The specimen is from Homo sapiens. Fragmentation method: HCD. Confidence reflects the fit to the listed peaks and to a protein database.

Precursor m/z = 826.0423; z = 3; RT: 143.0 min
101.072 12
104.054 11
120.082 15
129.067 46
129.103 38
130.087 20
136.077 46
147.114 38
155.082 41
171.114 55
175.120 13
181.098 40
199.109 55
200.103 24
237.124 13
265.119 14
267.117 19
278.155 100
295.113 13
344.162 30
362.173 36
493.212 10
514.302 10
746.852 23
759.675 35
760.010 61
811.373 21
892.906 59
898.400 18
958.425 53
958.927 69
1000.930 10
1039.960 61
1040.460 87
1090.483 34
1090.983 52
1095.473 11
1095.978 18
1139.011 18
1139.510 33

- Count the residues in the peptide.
  It contains 21 residues.

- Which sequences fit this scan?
  - AGAPTYMYEFQYRPSFSSDMK | 99%

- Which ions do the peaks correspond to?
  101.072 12 a2
104.054 11 imm. M
120.082 15 imm. F
129.067 46 b2
129.103 38 y1-18
130.087 20 y1-17
136.077 46 imm. Y
147.114 38 y1
155.082 41 ?
171.114 55 internal PT-28
175.120 13 ?
181.098 40 internal PT-18
199.109 55 internal PT
200.103 24 b3
237.124 13 internal TY-28
265.119 14 internal TY
267.117 19 internal YM-28
278.155 100 y2
295.113 13 internal YM
344.162 30 internal PTY-18
362.173 36 internal PTY
493.212 10 internal PTYM
514.302 10 ?
746.852 23 y12^2
759.675 35 y18^3
760.010 61 y18^3 iso1
811.373 21 y13^2
892.906 59 y14^2
898.400 18 y8
958.425 53 y15^2
958.927 69 y15^2 iso1
1000.930 10 ?
1039.960 61 y16^2
1040.460 87 y16^2 iso1
1090.483 34 y17^2
1090.983 52 b19-18^2
1095.473 11 ?
1095.978 18 ?
1139.011 18 y18^2
1139.510 33 y18^2 iso1